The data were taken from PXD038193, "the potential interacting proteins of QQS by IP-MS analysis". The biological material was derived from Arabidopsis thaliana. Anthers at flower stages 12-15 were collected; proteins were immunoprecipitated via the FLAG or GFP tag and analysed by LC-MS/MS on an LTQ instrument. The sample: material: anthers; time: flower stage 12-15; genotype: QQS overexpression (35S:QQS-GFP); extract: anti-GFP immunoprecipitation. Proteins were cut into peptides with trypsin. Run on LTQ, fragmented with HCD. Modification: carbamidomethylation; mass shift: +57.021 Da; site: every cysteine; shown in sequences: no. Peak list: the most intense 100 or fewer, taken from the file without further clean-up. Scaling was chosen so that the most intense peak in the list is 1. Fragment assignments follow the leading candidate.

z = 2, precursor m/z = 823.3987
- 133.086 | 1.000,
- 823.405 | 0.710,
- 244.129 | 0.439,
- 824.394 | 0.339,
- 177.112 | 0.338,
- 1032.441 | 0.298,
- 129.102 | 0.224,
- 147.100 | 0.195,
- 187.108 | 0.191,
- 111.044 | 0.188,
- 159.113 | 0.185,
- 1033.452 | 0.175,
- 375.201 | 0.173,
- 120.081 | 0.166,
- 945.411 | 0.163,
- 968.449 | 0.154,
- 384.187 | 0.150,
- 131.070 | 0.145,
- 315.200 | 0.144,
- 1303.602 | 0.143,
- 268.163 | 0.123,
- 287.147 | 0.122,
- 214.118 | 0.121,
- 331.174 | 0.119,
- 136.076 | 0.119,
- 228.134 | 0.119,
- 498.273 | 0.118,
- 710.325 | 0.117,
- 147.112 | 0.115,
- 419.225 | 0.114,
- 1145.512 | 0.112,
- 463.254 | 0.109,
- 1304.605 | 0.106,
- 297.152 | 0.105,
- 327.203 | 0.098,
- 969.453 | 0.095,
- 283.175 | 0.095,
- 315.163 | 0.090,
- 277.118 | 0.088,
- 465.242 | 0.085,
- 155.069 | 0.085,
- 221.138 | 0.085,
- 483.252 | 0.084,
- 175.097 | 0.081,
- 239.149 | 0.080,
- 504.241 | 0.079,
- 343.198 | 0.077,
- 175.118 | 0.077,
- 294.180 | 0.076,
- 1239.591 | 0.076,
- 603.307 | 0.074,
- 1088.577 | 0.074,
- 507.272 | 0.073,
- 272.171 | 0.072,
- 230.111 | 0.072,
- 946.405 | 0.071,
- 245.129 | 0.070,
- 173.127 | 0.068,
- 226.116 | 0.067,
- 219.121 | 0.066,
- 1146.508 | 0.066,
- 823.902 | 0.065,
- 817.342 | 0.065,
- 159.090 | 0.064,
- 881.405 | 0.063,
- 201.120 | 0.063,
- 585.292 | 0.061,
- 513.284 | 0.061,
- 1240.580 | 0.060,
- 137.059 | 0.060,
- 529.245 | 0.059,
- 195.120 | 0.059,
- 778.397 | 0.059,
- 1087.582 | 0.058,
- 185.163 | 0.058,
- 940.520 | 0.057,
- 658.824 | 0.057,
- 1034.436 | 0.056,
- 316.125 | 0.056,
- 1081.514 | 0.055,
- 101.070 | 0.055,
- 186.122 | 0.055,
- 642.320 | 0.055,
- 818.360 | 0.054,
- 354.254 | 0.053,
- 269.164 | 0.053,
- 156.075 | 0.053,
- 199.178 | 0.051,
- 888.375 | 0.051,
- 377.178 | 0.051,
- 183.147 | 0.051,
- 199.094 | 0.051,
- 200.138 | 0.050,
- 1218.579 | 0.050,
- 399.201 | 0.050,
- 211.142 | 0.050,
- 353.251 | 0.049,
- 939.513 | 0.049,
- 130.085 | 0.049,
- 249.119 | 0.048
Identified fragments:
120.081	Imm-F
129.102	y1-18
130.085	y1-17
147.112	y1
159.113	a2
187.108	b2
226.116	b3-18
244.129	b3
294.180	y2
315.163	int GVSA
315.200	a4
343.198	b4
483.252	b6-18
498.273	y4
817.342	y7
824.394	y8-64
888.375	y8
945.411	y9
968.449	y10-64
969.453	y10-64 isotope
1032.441	y10
1033.452	y10 isotope
1145.512	y11
1146.508	y11 isotope
1239.591	y13-64
1303.602	y13
1304.605	y13 isotope
Candidates:
1) SVGVSAISGAGM[Oxidation]DGFFK - 99%
Chemical formula: C72H112N18O24S
Monoisotopic mass: 1644.7818 Da
Mass error: +0.7 ppm
Share of listed intensity explained: 34%
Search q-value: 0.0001
Observed mass: 1644.783 Da
Residues the ladder does not order: S1-V2, S5-A6, G11-D13, G14-F15